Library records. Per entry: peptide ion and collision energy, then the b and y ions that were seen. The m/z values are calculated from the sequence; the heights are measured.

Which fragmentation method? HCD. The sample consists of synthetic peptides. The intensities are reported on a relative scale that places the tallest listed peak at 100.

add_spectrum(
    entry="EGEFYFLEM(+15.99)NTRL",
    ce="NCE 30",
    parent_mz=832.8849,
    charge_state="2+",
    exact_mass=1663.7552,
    masses=np.array([1349.656,1202.587,1039.524,892.456,779.372,773.314,675.332,650.329,626.246,601.797,520.266,503.294,463.182,389.251,316.114,288.203,187.071]),
    heights=np.array([13,48,100,76,67,5,2,27,8,2,6,16,12,9,56,12,18]),
    ann=["y10","y9","y8","y7","y6","b6","y10++","y5","b5","y9++","y8++","y4","b4","y3","b3","y2","b2"]
)

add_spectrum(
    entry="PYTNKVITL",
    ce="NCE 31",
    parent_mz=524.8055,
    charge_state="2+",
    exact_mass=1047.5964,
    masses=np.array([951.551,917.509,816.461,788.488,703.377,687.440,604.309,573.397,476.214,459.258,408.734,362.171,352.192,346.234,261.123,233.150,132.102]),
    heights=np.array([29,12,46,52,60,6,40,9,12,10,20,17,25,6,51,100,30]),
    ann=["y8","b8","b7","y7","b6","y6","b5","y5","b4","b8++","b7++","b3","b6++","y3","b2","y2","y1"]
)

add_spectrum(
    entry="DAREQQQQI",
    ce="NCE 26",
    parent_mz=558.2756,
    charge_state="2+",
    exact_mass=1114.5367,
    masses=np.array([984.449,929.480,856.391,728.332,600.274,516.278,492.728,472.215,428.699,388.219,364.670,343.172,300.640,260.160,187.071,132.102]),
    heights=np.array([25,3,100,83,54,4,56,10,62,7,27,14,2,27,7,12]),
    ann=["b8","y7","b7","b6","b5","y4","b8++","b4","b7++","y3","b6++","b3","b5++","y2","b2","y1"]
)

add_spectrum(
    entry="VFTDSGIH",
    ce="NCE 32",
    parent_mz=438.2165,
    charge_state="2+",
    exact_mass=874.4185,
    masses=np.array([776.357,629.289,528.241,413.214,326.182,269.161,247.144,156.077]),
    heights=np.array([16,53,16,34,8,9,14,100]),
    ann=["y7","y6","y5","y4","y3","y2","b2","y1"]
)

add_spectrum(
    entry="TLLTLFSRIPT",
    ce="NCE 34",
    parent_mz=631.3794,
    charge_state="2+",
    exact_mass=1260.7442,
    masses=np.array([1047.620,1045.641,934.536,932.556,833.488,720.404,573.336,542.355,486.303,466.782,429.271,417.248,330.202,328.223,217.118,215.139]),
    heights=np.array([41,13,68,29,42,69,26,2,6,2,9,1,3,14,64,100]),
    ann=["y9","b9","y8","b8","y7","y6","y5","b5","y4","b8++","b4","y7++","y3","b3","y2","b2"]
)

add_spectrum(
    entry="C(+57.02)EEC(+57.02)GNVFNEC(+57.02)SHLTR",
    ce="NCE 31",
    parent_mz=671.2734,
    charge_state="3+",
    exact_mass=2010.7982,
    masses=np.array([1433.659,1262.595,1163.526,1016.458,926.391,902.415,861.870,849.287,797.348,773.372,750.218,717.333,688.822,631.801,613.342,582.267,579.154,526.310,508.733,451.711,419.123,389.251,387.190,290.081,276.167,263.658,175.119]),
    heights=np.array([3,13,87,100,11,55,37,16,45,61,24,37,8,24,37,58,11,26,26,8,45,32,11,84,29,8,24]),
    ann=["y12","y10","y9","y8","y15++","y7","y14++","b7","y13++","y6","b6","y12++","y11++","y10++","y5","y9++","b4","y4","y8++","y7++","b3","y3","y6++","b2","y2","y4++","y1"]
)

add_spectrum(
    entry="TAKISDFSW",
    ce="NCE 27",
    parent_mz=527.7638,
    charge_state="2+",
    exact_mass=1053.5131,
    masses=np.array([953.473,882.436,850.430,763.398,754.341,616.330,501.303,439.198,425.719,414.271,382.203,301.187,292.129,205.097,173.092]),
    heights=np.array([3,16,42,29,2,13,9,2,5,10,2,5,68,100,10]),
    ann=["y8","y7","b8","b7","y6","b6","b5","y3","b8++","b4","b7++","b3","y2","y1","b2"]
)

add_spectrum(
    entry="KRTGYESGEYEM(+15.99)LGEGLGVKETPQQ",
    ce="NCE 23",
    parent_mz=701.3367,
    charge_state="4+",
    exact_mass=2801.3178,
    masses=np.array([1216.076,1056.568,1036.983,987.449,958.938,902.396,886.090,879.432,873.886,843.404,811.053,809.364,780.854,777.370,730.373,724.312,658.635,650.794,601.933,586.273,582.926,539.912,504.741,483.210,473.235,372.188,275.135,147.076]),
    heights=np.array([6,5,21,21,16,59,67,5,22,15,62,22,30,10,9,28,3,12,12,7,6,7,6,9,2,28,2,100]),
    ann=["b22++","y10","b19++","b18++","b17++","b16++","b24+++","b8","b15++","b23+++","b22+++","b14++","b13++","b21+++","y6","b12++","b18+++","b11++","b16+++","b10++","b15+++","b14+++","b9++","b12+++","y4","y3","y2","y1"]
)

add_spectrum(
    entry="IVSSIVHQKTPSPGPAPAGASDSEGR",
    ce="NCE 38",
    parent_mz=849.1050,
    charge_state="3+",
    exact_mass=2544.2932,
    masses=np.array([1553.719,1452.671,1355.619,1277.721,1268.587,1171.534,1114.512,1093.636,1017.460,992.589,973.969,946.422,864.494,849.370,841.411,778.333,736.435,721.311,650.274,634.797,599.376,563.242,557.760,500.308,473.715,448.215,387.224,361.183,300.192,232.140,213.160,175.119]),
    heights=np.array([4,16,4,2,15,16,16,3,14,4,2,100,9,48,2,33,8,7,13,7,3,4,2,6,19,48,11,2,7,23,25,12]),
    ann=["y17","y16","y15","b12","y14","y13","y12","b10","y11","b9","y20++","y10","b8","y9","y18++","y8","b7","y7","y6","y14++","b6","y5","y12++","b5","y10++","y4","b4","y3","b3","y2","b2","y1"]
)

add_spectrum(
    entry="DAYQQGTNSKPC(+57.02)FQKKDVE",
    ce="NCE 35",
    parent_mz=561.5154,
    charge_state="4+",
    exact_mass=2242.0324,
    masses=np.array([1150.556,883.431,819.401,790.891,746.404,740.367,686.330,683.345,639.829,618.346,589.289,575.782,546.603,527.596,527.255,490.251,478.193,350.135,247.129,187.071,148.060]),
    heights=np.array([53,22,66,15,24,42,6,42,22,29,19,100,29,8,10,25,6,16,22,69,64]),
    ann=["y9","y15++","y14++","y13++","y6","y12++","y17+++","y11++","y10++","y5","y15+++","y9++","y14+++","y13+++","y8++","y4","b4","b3","y2","b2","y1"]
)

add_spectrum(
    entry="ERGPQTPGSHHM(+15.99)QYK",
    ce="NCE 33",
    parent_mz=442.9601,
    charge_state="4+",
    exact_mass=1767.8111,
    masses=np.array([859.388,722.329,669.331,585.270,568.284,550.751,547.263,502.224,476.223,473.714,430.198,367.503,343.172,335.169,310.176,286.151,284.646,147.113]),
    heights=np.array([6,15,10,12,61,100,8,30,7,6,11,27,34,9,16,11,7,26]),
    ann=["y6","y5","b6","y4","b5","y9++","y14+++","y8++","y12+++","y7++","y6++","y9+++","b3","b6++","y2","b2","b5++","y1"]
)

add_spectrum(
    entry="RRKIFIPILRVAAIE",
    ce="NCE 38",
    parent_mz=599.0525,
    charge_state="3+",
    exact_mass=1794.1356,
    masses=np.array([1354.846,1241.762,1094.693,981.609,884.556,824.549,814.541,771.472,768.006,732.488,701.457,658.388,647.435,569.385,554.389,512.843,491.308,456.301,407.774,351.232,313.210,277.698,261.145,221.156,157.108,148.060]),
    heights=np.array([2,3,6,100,12,6,8,18,30,7,13,3,3,2,2,11,4,12,52,37,3,5,14,7,3,38]),
    ann=["y12","y11","y10","y9","y8","b14++","b6","y7","b13++","b12++","b5","y6","b10++","b9++","b4","b8++","y9++","b7++","b6++","b5++","b2","b4++","y2","b3++","b2++","y1"]
)